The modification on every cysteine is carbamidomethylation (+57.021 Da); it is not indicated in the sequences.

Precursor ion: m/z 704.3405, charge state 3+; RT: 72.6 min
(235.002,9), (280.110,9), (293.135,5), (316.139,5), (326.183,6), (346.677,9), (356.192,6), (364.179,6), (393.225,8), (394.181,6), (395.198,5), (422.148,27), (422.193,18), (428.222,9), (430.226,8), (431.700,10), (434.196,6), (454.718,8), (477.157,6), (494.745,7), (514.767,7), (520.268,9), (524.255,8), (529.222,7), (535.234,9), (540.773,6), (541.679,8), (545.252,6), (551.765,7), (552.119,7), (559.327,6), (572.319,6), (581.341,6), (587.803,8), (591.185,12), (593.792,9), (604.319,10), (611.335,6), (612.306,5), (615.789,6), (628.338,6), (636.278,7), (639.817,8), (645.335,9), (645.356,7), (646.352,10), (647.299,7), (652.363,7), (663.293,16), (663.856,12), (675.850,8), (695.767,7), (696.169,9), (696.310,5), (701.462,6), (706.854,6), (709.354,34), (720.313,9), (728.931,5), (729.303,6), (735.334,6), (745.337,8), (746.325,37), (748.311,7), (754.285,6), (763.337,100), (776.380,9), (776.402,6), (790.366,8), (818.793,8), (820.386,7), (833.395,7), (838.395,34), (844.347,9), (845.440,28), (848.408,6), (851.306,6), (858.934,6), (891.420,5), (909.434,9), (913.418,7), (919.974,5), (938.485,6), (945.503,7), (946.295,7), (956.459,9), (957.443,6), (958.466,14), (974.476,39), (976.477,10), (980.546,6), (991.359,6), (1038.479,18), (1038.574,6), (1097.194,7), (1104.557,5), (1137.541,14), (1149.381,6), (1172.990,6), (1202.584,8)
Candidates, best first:
1. CFNIQTPLVEAESVQTM(ox)K	0.99
Mods: oxidation on M17
Molecular formula: C90H147N23O31S2
Calculated mass: 2110.0075 Da
Precursor error: -3.7 ppm
Matched intensity: 33%
Backbone bonds with an ion: 9 of 17
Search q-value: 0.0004
Order not shown by the fragments: C1-N3, T6-L8, S13-Q15, T16-K18
Assignments: 395.20 (y3), 709.35 (y6), 838.40 (y7), 909.43 (y8), 1038.48 (y9), 1137.54 (y10), 845.44 (y15^2), 422.15 (b3), 535.23 (b4), 663.29 (b5), 974.48 (b8), 1202.58 (b10), 604.32 (y5-18), 645.36 (y6-64), 820.39 (y7-18), 891.42 (y8-18), 746.33 (b6-18), 956.46 (b8-18), 957.44 (b8-17), 280.11 (a2), 356.19 (internal NIQ)

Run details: The sample was digested using trypsin. The experiment used timsTOF Pro as its mass spectrometer.